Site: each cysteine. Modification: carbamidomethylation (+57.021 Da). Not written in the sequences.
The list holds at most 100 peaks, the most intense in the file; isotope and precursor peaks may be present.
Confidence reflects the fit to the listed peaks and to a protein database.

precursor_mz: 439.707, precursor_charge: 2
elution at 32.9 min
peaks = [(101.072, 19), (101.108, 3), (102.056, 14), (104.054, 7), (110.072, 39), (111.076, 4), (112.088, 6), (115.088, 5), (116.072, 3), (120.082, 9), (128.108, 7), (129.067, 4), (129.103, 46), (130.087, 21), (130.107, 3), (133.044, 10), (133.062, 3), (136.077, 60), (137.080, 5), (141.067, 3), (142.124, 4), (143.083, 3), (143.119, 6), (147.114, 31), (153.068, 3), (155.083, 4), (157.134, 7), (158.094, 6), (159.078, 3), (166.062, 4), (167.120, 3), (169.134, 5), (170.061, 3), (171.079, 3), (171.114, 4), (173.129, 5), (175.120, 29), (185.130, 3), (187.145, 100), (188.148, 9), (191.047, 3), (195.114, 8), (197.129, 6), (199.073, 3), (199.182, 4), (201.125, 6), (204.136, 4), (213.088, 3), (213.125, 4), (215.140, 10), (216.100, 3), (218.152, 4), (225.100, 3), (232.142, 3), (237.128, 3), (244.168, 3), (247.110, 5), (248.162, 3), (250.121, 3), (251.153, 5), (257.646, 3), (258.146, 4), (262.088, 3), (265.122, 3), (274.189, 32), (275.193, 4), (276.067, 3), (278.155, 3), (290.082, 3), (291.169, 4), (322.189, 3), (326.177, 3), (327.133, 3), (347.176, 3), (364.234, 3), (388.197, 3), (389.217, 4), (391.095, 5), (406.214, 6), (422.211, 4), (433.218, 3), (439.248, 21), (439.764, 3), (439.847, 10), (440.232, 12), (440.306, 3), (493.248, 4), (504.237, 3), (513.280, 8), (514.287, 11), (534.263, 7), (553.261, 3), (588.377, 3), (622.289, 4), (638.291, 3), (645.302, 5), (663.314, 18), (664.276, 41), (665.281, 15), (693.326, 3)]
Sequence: TICDDVR (98%)
Molecular formula: C34H59N11O14S; Monoisotopic mass: 877.3964 Da; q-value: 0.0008; Observed mass: 877.399 Da
Annotation: 175.12 = y1 +R, 274.19 = y2 +V, 389.22 = y3 +D, 664.28 = y5 +CD, 215.14 = b2 +TI, 158.09 = y1-NH3, 197.13 = b2-H2O, 187.15 = a2, 347.18 = a3, 391.10 = internal CDD, 112.09 = imm(R-NH3), 133.04 = imm(C(cam)), 188.15 = a2 13C, 275.19 = y2 13C, 665.28 = y5 13C
Likely interfering peptide: KYNYGAETNMK [z=3] - 147.11 = y1, 278.16 = y2, 406.21 = b3, 493.25 = y4, 622.29 = y5, 693.33 = y6

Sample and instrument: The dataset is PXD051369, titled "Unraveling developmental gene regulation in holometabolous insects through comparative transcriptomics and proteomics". The sample was sourced from Bombyx mori. Recorded for this sample: material: whole animal; time: egg, freshly laid (white); stage: egg. The protease here was trypsin. Fragmentation: HCD; instrument: Orbitrap Exploris 480.